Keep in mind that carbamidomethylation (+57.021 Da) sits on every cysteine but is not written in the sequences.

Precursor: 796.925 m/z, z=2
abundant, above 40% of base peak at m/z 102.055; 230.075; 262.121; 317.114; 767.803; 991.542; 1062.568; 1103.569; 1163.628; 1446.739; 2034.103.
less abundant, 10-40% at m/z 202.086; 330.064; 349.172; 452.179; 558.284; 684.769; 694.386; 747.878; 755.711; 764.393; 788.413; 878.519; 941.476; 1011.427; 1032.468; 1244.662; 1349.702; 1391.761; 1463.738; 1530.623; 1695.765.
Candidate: SNDITALRPYLSDK - 90%
Modified residues: none
Molecular formula: C69H113N19O24
Calculated monoisotopic mass: 1591.8206 Da
Bonds covered: 6 of 13
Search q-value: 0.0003
Protein: Uncharacterized lipoprotein YbjP (ybjP, P75818)
Protein positions: 57-70
Neutral mass: 1591.835 Da
Residues the ladder does not order: S1-N2, T5-A6, L7-L11, S12-D13
Peak annotations: b2+ (202.086), b3+ (317.114), y3+ (349.172), p-NH3++ (788.413), y8+ (991.542), y10+ (1163.628), b11+ (1244.662), y12+ (1391.761), b13+ (1446.739)

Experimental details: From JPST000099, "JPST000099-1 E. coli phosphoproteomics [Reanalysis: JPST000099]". Sample source (organism): Escherichia coli. Conditions of this sample: extract: phosphopeptide enrichment. The proteins had been digested by trypsin. Measured on TripleTOF 5600.